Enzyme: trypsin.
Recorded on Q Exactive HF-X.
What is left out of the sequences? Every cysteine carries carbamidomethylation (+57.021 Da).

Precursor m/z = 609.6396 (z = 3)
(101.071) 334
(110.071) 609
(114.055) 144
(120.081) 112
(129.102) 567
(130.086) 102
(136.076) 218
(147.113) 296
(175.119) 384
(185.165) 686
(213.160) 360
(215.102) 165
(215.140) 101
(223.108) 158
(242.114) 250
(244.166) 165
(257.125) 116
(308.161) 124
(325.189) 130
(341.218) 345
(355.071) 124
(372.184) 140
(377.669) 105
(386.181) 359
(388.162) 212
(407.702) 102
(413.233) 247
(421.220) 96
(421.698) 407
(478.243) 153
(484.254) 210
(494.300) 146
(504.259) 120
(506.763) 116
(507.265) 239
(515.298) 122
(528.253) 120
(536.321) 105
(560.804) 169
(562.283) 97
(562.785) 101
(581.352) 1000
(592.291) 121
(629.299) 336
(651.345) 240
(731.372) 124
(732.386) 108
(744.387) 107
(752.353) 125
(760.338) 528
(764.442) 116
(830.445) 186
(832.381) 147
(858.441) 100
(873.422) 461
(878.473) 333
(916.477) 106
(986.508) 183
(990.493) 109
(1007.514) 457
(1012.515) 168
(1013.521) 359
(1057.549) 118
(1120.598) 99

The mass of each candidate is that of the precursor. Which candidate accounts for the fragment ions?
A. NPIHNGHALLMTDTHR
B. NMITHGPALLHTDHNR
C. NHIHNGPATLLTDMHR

A. b and y ions that find a matching peak: 8 for A, 1 for B and 3 for C.

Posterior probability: 0.99
Assignments: 110.07 immonium H, 175.12 y(1), 308.16 b(3)-17, 325.19 b(3), 528.25 y(4), 629.30 y(5), 752.35 b(7)-18, 760.34 y(6), 873.42 y(7), 986.51 y(8), 1057.55 y(9)